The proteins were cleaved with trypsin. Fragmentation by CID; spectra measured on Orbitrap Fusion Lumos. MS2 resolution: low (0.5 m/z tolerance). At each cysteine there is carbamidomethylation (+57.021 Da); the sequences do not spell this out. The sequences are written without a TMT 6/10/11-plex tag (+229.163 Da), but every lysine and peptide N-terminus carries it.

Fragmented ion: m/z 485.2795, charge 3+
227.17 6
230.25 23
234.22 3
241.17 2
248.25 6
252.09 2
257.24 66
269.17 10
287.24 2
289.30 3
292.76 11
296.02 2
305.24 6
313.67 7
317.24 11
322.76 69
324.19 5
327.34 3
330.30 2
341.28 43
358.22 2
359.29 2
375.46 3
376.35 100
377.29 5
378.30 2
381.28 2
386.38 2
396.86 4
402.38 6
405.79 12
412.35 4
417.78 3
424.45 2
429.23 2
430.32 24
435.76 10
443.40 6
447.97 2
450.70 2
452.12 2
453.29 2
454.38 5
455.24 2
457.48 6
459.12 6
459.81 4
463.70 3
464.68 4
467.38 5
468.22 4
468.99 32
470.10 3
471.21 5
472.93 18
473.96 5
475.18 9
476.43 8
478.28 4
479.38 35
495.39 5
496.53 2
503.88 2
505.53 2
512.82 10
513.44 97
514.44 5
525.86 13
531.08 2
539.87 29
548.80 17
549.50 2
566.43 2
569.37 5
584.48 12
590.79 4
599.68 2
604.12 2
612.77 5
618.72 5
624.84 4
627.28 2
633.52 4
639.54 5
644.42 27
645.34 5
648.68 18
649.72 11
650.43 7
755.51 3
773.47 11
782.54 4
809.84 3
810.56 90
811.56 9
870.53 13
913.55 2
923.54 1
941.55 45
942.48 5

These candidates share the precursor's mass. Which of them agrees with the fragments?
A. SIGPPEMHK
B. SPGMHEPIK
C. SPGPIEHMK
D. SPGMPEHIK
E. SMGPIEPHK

A

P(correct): 99%
Peak annotations: 257.24 y2^2; 289.30 a1; 292.76 b4^2; 317.24 b1; 322.76 y3^2; 341.28 b5^2; 376.35 y1; 377.29 y1 M+1; 402.38 a2; 405.79 b6^2; 412.35 b2-H2O; 430.32 b2; 435.76 y5^2; 479.38 precursor-H2O^3; 495.39 y2-H2O; 496.53 y2-H2O M+1; 512.82 y7^2; 513.44 y2; 514.44 y2 M+1; 539.87 b8^2; 569.37 y8^2; 584.48 b4; 644.42 y3; 645.34 y3 M+1; 773.47 y4; 810.56 b6; 811.56 b6 M+1; 870.53 y5; 941.55 b7; 942.48 b7 M+1